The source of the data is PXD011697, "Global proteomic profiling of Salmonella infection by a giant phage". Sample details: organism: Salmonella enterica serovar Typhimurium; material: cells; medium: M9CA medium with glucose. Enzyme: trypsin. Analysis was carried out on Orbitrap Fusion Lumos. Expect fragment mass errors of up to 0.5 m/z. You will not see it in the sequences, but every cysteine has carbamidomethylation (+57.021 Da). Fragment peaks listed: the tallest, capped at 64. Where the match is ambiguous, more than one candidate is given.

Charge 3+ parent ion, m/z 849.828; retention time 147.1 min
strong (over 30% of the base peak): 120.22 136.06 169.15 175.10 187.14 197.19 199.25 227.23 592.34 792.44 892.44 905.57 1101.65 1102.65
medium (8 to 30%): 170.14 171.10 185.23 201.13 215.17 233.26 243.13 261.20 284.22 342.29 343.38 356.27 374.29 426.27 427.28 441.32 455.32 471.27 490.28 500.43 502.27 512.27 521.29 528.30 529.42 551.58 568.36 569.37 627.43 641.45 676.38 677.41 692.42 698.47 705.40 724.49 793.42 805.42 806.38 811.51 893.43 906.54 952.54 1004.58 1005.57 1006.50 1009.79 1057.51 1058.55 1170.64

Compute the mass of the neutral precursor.
2546.462 Da, where the mass equals 3 times (m/z − 1.00728).

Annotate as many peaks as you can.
{"y1 +R": 175.10, "y3++ +AF": 197.19, "y4 +Q": 521.29, "y4++": 261.20, "y5 +A": 592.34, "y6 +L": 705.40, "y7 +S": 792.44, "y8 +L": 905.57, "y9 +V": 1004.58, "y10 +P": 1101.65, "y10++": 551.58, "y18++": 1009.79, "b2 +IL": 227.23, "b3 +F": 374.29, "b6 +VGP": 627.43, "b7 +P": 724.49, "b10 +LYG": 1057.51, "b11 +L": 1170.64, "b3-H2O": 356.27, "b4-H2O": 455.32, "b5-H2O": 512.27, "a2": 199.25, "Imm-F": 120.22, "Imm-Y": 136.06, "y7 iso1": 793.42, "y8 iso1": 906.54, "b10 iso1": 1058.55, "y10 iso1": 1102.65}

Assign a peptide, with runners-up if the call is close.
ILFVGPPLYGLLYPVLSLAQAFR 99%

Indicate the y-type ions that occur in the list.
y1, y3, y4, y5, y6, y7, y8, y9, y10 and y18.

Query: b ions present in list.
b2, b3, b6, b7, b10 and b11.